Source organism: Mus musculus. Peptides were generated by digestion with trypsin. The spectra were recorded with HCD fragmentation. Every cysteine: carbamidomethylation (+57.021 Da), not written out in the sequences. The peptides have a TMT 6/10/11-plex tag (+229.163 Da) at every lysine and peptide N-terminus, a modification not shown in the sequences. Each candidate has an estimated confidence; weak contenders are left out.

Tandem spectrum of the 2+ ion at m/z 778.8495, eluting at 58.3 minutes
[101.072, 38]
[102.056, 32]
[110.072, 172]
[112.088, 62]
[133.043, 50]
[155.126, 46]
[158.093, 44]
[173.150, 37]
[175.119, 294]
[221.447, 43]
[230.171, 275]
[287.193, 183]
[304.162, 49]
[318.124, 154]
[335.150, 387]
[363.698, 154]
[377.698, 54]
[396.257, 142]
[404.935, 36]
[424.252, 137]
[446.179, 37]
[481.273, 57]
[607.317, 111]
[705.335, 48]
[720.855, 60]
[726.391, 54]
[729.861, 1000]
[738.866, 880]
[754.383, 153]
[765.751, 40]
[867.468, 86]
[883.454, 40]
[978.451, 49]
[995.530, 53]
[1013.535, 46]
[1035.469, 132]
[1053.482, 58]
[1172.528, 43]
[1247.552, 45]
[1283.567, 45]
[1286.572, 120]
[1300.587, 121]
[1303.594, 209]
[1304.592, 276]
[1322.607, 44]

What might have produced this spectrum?
GHGGS(ph)FIQECR
Probability correct: 99%

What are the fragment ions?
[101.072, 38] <imm Q>
[102.056, 32] <imm E>
[110.072, 172] <imm H>
[112.088, 62] <imm R-17>
[133.043, 50] <imm C(cam)>
[155.126, 46] <unassigned>
[158.093, 44] <y1-17>
[173.150, 37] <unassigned>
[175.119, 294] <y1>
[221.447, 43] <unassigned>
[230.171, 275] <whole tag>
[287.193, 183] <b1>
[304.162, 49] <b5-98^2+>
[318.124, 154] <y2-17>
[335.150, 387] <y2>
[363.698, 154] <unassigned>
[377.698, 54] <b6-98^2+>
[396.257, 142] <a2>
[404.935, 36] <unassigned>
[424.252, 137] <b2>
[446.179, 37] <y3-18>
[481.273, 57] <b3>
[607.317, 111] <b5-98>
[705.335, 48] <y5>
[720.855, 60] <unassigned>
[726.391, 54] <unassigned>
[729.861, 1000] <prec-98^2+>
[738.866, 880] <unassigned>
[754.383, 153] <b6-98>
[765.751, 40] <unassigned>
[867.468, 86] <b7-98>
[883.454, 40] <unassigned>
[978.451, 49] <y8-98>
[995.530, 53] <b8-98>
[1013.535, 46] <unassigned>
[1035.469, 132] <y9-98>
[1053.482, 58] <unassigned>
[1172.528, 43] <y10-98>
[1247.552, 45] <unassigned>
[1283.567, 45] <unassigned>
[1286.572, 120] <unassigned>
[1300.587, 121] <unassigned>
[1303.594, 209] <unassigned>
[1304.592, 276] <unassigned>
[1322.607, 44] <unassigned>

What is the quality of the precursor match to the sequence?
The deviation from the calculated m/z of 778.8476 is +2.5 ppm.

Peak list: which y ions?
y1, y2 and y5.

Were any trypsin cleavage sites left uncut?
Zero missed sites.

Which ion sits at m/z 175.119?
Peak m/z 175.119 -> y1: the last residue (R), charge 1+.